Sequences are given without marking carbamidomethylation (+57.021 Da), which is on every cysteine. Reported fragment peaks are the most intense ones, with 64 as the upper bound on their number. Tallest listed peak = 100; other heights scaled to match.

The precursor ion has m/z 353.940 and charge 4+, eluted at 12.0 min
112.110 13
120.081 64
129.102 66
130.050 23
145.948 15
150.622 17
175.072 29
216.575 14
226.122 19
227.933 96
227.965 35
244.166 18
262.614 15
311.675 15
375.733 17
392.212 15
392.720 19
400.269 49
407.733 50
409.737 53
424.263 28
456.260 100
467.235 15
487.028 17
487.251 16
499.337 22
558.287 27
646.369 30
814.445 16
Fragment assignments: 456.260 is y8 2+, 129.102 is y1-H2O, 407.733 is y7 2+, 400.269 is y3, 646.369 is y5, 175.072 is a2, 424.263 is y8-CH4SO 2+, 499.337 is y4, 375.733 is y7-CH4SO 2+
Call: DSGNKPPAM(+15.99)VPRK, strong, 90%
Modifications: oxidation on M9
Chemical formula: C59H101N19O19S
Theoretical neutral mass: 1411.7242 Da
Bond coverage: 5 of 12
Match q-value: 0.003
Protein match: Glutathione S-transferase kappa (Gstk1, A0AAX6RII6)
Protein's organism: Heterocephalus glaber
Precursor neutral mass: 1411.731 Da

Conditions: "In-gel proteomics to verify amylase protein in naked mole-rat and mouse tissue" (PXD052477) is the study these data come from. The study covers Mus musculus and Heterocephalus glaber. Sample details: extract: in-gel tryptic digest. The proteins had been digested by trypsin. Run on Orbitrap Exploris 480, fragmented with HCD.